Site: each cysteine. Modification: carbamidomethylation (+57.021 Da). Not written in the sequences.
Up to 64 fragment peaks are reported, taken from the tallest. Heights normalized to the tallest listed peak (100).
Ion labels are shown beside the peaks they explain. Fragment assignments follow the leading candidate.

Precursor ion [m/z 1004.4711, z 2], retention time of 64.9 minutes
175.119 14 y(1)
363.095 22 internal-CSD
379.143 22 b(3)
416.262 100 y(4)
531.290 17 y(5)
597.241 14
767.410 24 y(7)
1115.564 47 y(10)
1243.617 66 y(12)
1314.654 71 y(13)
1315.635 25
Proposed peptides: {"FACSDIAGAGYQHVDGAIR": "90%"}
Chemical formula: C86H130N26O28S
Calculated monoisotopic mass: 2006.9269 Da
Mass error: +0.4 ppm
Share of listed intensity explained: 91%
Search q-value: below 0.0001
Order not fixed by the main ion series: F1-C3, S4-I6, G8-A9, G10-Q12, H13-V14, G16-I18

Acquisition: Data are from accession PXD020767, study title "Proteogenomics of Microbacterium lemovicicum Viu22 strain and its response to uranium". The sample is from Microbacterium sp. LEw-1055. Recorded for this sample: strain: Viu22. Protein cleavage by trypsin. Spectra from Q Exactive HF.